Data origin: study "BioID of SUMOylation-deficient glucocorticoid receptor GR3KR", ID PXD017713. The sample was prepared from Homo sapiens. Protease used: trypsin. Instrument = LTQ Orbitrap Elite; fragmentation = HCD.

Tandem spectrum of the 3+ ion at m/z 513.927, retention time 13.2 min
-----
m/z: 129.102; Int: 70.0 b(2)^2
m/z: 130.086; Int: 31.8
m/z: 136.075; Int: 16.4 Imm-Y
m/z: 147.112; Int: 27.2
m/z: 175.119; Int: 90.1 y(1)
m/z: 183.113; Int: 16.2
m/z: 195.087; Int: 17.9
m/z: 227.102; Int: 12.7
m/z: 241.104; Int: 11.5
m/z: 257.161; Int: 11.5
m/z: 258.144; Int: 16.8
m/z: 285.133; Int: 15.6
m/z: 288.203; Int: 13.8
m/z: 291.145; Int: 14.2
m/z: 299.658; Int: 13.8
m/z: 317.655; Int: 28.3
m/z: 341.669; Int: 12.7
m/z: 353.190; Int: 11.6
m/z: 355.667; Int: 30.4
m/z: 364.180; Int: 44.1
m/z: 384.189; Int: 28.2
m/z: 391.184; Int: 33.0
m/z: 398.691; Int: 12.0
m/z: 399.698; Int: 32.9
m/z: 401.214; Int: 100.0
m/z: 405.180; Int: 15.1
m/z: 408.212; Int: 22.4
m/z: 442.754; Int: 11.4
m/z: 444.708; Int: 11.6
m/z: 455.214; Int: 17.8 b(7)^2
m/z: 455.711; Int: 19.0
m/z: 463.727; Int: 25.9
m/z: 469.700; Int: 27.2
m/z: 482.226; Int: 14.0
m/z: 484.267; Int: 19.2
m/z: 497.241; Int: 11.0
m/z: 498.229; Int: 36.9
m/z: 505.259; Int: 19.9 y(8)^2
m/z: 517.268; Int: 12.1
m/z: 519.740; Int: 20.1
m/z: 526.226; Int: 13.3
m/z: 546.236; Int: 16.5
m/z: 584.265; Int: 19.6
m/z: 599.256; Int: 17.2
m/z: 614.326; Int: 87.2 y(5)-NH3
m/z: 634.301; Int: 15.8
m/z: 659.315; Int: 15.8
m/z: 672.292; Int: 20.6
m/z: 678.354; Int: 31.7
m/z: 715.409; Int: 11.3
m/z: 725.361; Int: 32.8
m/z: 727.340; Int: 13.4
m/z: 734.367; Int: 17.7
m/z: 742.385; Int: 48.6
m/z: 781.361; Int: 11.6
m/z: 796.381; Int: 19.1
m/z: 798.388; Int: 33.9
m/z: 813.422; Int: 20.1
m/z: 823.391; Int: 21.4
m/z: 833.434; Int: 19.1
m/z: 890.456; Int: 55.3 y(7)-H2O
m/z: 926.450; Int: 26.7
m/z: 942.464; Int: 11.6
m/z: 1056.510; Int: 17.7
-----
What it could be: {"KKNC[Carbamidomethyl]TYNQVQTR": "strong, 90%"}
Mods: carbamidomethylation on C4
Molecular formula: C63H106N22O21S
Intensity explained: 22%
Bonds covered: 4 of 11
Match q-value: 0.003
Protein: Transcription elongation factor A protein 3 (TCEA3, O75764)
Measured neutral mass: 1538.759 Da